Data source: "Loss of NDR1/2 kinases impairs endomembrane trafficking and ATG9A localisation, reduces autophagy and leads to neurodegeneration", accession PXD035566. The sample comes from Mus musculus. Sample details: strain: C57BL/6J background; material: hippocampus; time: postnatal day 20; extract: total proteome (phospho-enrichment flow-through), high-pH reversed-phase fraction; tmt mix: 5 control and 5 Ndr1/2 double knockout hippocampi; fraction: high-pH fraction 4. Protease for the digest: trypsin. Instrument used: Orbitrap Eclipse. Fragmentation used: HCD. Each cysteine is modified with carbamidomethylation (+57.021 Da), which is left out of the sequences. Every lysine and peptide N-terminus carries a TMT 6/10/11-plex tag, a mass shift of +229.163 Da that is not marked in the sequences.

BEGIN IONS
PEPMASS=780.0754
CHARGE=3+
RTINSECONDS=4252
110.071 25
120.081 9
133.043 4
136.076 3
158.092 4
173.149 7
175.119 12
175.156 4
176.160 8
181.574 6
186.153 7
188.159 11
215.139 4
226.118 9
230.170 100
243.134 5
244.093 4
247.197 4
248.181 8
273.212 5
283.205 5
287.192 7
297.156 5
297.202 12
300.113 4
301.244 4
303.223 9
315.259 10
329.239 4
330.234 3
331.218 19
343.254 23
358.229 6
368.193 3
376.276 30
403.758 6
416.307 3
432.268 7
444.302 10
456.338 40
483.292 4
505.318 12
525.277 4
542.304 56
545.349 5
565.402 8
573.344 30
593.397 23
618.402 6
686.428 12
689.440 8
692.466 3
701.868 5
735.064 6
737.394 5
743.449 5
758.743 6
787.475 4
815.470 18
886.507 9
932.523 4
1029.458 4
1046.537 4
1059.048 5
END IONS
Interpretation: TLEIEACRGM[Oxidation]NEALEK (secure, 99%)
Modifications: oxidation on M10
Molecular formula: C92[13C]8H170N24[15N]2O33S2
Share of listed intensity explained: 42%
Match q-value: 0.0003
Protein: Neurofilament light polypeptide (Nefl, P08551)
Labelled peaks: 133.043 Imm-C(cam) | 230.170 whole tag | 303.223 a1 | 331.218 b1 | 376.276 y1 | 416.307 a2 | 444.302 b2 | 505.318 y2 | 545.349 a3 | 573.344 b3 | 618.402 y3 | 686.428 b4 | 689.440 y4 | 758.743 parent-CH4SO^3+ | 787.475 a5 | 815.470 b5 | 886.507 b6 | 932.523 y6 | 1046.537 b7